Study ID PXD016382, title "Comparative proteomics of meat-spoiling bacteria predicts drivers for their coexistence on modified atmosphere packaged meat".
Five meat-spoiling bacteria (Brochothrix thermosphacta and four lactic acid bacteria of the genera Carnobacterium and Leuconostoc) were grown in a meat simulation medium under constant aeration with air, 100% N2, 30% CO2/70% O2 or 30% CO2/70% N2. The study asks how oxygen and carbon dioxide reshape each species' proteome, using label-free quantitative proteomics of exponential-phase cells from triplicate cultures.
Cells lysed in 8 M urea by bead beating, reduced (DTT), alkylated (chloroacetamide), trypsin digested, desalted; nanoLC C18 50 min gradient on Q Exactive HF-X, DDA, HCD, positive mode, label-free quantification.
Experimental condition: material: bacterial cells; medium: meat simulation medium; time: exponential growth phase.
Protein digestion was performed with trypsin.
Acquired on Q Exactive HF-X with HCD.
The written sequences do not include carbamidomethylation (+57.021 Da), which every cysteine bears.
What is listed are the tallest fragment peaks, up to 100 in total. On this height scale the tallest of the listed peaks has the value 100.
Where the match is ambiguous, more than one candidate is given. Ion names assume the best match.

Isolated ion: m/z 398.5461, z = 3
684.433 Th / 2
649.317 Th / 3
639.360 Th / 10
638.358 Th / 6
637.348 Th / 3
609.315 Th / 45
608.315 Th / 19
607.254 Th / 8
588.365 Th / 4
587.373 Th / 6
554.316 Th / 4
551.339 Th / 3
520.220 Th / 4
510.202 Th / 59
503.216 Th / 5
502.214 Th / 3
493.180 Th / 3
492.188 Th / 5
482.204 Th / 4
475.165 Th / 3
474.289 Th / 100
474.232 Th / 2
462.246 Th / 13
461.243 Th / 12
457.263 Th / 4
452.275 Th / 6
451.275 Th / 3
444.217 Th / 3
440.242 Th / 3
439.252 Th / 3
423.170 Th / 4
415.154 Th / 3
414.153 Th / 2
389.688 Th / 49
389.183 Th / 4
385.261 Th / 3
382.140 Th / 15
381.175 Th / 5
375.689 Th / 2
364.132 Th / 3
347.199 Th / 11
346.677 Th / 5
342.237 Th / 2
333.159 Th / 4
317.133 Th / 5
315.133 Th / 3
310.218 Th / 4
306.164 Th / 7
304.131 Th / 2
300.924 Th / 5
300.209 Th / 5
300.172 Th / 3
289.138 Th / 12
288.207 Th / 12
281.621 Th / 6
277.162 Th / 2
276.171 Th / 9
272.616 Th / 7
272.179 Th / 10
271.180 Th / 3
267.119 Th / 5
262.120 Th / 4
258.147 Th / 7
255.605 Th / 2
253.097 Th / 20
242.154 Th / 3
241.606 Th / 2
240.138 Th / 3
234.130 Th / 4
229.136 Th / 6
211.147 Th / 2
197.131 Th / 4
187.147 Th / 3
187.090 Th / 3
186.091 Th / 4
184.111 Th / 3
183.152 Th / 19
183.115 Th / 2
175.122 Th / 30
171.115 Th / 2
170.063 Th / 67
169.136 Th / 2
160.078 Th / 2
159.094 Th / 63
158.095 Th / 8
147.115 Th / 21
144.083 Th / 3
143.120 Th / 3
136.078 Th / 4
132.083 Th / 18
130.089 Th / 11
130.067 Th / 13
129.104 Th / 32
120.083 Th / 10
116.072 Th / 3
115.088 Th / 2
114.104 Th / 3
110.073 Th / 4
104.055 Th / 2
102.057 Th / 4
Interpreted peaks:
175.122	y1
288.207	y2
474.289	y3
587.373	y4
684.433	y5
253.097	b2
382.140	b3
510.202	b4
255.605	b4++
607.254	b5
304.131	b5++
158.095	y1-NH3
271.180	y2-NH3
457.263	y3-NH3
229.136	y3-NH3++
364.132	b3-H2O
492.188	b4-H2O
493.180	b4-NH3
482.204	a4
102.057	immonium E
110.073	immonium H
159.094	immonium W
Matches:
* DHEQPIWIR: 99%
Formula: C54H80N16O15; Monoisotopic mass: 1192.5989 Da; Precursor error: +14.7 ppm; Bonds covered: 7 of 8; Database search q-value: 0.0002; Protein match: Pyruvate formate-lyase-activating enzyme (pflA, A0A1D2L398); Order not shown by the fragments: D1-H2